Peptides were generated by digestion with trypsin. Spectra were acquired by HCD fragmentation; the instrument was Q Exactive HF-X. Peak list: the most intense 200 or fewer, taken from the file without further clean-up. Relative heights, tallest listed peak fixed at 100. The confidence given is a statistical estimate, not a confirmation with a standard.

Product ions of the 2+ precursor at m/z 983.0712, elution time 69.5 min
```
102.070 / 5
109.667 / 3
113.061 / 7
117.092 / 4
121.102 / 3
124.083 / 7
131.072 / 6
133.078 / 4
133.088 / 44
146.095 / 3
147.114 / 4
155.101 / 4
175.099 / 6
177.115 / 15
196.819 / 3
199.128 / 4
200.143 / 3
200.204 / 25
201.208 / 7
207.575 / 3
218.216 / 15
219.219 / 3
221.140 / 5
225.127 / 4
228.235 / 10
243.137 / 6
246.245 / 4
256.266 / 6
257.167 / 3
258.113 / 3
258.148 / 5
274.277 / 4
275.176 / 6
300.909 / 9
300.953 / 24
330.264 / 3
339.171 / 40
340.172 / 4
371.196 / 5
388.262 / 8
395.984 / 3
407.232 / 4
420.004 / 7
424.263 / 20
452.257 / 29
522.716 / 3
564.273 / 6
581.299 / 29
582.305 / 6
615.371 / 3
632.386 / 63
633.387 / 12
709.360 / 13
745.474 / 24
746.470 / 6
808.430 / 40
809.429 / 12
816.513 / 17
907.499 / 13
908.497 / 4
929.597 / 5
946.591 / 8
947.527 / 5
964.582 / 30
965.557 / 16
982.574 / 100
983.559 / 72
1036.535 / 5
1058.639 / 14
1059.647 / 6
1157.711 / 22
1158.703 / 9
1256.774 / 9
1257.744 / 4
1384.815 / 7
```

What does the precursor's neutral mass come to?
1964.128 Da, which is the difference m/z − 1.00728 multiplied by 2.

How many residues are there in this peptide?
It has 17 residues.

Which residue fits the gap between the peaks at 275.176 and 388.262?
Subtraction gives 113.086, which matches the residue mass of leucine or isoleucine (L/I) (113.084).

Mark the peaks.
147.114  y1 +K
275.176  y2 +Q
388.262  y3 +L
632.386  y5 +PF
745.474  y6 +L
816.513  y7 +A
929.597  y8 +L
1058.639  y9 +E
1157.711  y10 +V
1256.774  y11 +V
225.127  b2 +[-17.0265]-QL
339.171  b3 +N
452.257  b4 +L
581.299  b5 +E
709.360  b6 +Q
808.430  b7 +V
907.499  b8 +V
1036.535  b9 +E
258.148  y2-NH3
564.273  b5-NH3
424.263  a4
243.137  internal LE
258.113  internal EQ
371.196  internal LEQ
340.172  b3 isotope
582.305  b5 isotope
633.387  y5 isotope
809.429  b7 isotope
908.497  b8 isotope
1059.647  y9 isotope

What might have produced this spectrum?
[-17.0265]-QLNLEQVVELALPFLQK - 0.99